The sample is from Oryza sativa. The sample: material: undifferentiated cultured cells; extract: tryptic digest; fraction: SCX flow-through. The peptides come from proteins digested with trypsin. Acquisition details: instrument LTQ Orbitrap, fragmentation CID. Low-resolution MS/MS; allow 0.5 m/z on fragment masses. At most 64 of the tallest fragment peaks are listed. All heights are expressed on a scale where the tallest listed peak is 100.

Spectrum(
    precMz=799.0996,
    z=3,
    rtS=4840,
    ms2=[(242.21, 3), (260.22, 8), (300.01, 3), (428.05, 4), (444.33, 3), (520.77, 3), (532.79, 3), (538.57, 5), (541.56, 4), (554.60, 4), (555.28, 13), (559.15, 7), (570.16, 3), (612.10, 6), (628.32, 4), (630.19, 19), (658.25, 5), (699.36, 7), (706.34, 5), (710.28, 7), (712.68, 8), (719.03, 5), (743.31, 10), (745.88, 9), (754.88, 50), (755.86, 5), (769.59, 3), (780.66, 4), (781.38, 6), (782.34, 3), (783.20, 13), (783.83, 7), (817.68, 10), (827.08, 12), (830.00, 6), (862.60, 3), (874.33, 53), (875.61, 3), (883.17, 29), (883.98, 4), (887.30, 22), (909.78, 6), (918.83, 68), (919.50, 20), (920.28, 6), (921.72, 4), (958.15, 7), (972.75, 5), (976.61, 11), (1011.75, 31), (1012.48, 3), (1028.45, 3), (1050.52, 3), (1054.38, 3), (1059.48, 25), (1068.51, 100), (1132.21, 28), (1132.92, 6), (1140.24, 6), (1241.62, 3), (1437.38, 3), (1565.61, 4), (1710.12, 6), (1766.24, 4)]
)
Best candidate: AINQQPPFEVLSLAGSIADALQI (prob. 0.90)
Modifications: none; Elemental formula: C108H175N27O34; Calculated monoisotopic mass: 2394.2795 Da; Matched intensity: 72%; Residues whose order the peaks leave open: A1-Q5, P6-A14
Marked peaks: 559.15 y5, 630.19 y6, 743.31 y7, 887.30 y9, 555.28 b5, 754.88 b14++, 1565.61 b15, 783.20 b15++, 827.08 b16++, 883.17 b17++, 918.83 b18++, 976.61 b19++, 1011.75 b20++, 1068.51 b21++, 1132.21 b22++, 612.10 y6-H2O, 710.28 b13-H2O++, 745.88 b14-H2O++, 817.68 b16-H2O++, 874.33 b17-H2O++, 1059.48 b21-H2O++